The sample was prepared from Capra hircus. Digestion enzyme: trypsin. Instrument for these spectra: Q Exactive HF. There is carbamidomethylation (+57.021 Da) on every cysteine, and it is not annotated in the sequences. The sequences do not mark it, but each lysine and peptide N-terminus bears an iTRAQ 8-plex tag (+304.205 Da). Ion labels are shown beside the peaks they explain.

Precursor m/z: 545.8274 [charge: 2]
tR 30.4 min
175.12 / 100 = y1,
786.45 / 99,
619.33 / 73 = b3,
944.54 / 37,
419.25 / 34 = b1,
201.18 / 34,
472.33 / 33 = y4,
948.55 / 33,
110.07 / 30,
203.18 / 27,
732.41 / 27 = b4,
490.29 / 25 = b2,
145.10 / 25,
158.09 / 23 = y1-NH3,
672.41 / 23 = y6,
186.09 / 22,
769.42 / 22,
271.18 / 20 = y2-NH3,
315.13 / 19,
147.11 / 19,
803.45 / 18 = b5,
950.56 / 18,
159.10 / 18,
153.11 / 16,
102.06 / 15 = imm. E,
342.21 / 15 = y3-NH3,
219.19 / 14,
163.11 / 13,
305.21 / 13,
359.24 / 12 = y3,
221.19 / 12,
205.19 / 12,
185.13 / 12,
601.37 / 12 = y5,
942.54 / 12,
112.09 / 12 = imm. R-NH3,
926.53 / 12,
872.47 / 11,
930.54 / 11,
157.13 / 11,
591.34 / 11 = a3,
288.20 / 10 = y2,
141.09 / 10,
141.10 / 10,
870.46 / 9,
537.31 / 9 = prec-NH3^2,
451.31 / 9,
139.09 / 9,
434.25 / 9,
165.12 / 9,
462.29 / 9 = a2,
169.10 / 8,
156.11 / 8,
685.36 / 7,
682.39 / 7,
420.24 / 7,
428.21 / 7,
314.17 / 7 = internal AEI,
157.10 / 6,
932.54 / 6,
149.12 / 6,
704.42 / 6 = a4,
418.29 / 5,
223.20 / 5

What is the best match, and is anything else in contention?
- NAEIALR: almost certain

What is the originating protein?
Nucleoporin 58 (NUP58, A0A8C2QUP8), residues 440 to 446.

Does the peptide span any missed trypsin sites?
Missed sites: 0.